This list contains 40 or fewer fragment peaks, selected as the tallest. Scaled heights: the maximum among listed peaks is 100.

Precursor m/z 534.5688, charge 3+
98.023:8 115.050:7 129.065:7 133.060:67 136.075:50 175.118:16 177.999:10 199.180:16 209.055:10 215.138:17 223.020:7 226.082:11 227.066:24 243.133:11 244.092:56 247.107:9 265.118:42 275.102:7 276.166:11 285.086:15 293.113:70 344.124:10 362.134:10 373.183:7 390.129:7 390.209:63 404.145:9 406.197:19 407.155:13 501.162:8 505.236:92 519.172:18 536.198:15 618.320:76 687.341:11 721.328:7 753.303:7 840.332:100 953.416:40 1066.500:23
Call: DQYELLC(cys)LDNTR
Confidence: 90%
Bonds covered: 10 of 11
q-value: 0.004
From protein: Serotransferrin (TF, P02787)
Protein positions: 240-251
Species: Homo sapiens
Measured neutral mass: 1600.685 Da
Order not fixed by the main ion series: D1-Q2
Fragment assignments: Y immonium = 136.075, y1 = 175.118, internal EL-CO = 215.138, b2-H2O = 226.082, b2-NH3 = 227.066, internal EL = 243.133, b2 = 244.092, internal YE-CO = 265.118, internal YE-H2O = 275.102, y2 = 276.166, internal YE = 293.113, y3-NH3 = 373.183, b3-NH3 = 390.129, y3 = 390.209, internal YEL = 406.197, b3 = 407.155, y4 = 505.236, b4-NH3 = 519.172, b4 = 536.198, y5 = 618.320, y6 = 840.332, y7 = 953.416, y8 = 1066.500

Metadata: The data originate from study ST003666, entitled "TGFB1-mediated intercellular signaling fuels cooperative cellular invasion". The sample material stems from Homo sapiens. Sample details: material: conditioned medium; strain: leader subpopulation. Protease: trypsin. Acquisition: HCD on Thermo Orbitrap Fusion Lumos Tribrid.